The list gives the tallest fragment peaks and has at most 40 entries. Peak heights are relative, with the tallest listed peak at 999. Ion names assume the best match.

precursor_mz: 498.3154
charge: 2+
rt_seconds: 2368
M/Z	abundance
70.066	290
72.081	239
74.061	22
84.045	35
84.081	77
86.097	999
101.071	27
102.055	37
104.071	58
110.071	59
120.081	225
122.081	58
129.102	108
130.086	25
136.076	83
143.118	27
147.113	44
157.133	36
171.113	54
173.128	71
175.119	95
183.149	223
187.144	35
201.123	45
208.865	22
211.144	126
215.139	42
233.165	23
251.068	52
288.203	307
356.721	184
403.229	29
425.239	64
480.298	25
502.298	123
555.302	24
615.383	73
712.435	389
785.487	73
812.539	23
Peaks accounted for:
- imm(L/I), 86.097
- y6, 712.435
- y2, 288.203
- imm(P), 70.066
- imm(V), 72.081
- internal-IP-CO, 183.149
- y6²⁺, 356.721
- internal-IP, 211.144
- y4, 502.298
- y1, 175.119
- y5, 615.383
- internal-PIVD, 425.239
- b2, 171.113
- y3, 403.229
- a2, 143.118
ID: LGIPIVDIR
Reliability: 0.99
PTMs: none
Molecular formula: C46H82N12O12
Calculated monoisotopic mass: 994.6175 Da
Intensity explained: 71%
Bonds covered: 7 of 8
From protein: Glutamate carboxypeptidase II (PMEA_00034805, A0AAU9WAC8)
Location: 556-564
Order not shown by the fragments: L1-G2

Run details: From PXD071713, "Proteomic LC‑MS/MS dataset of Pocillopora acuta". The sample under study is from Pocillopora acuta. Enzyme: trypsin. Run on Q Exactive HF, fragmented with HCD.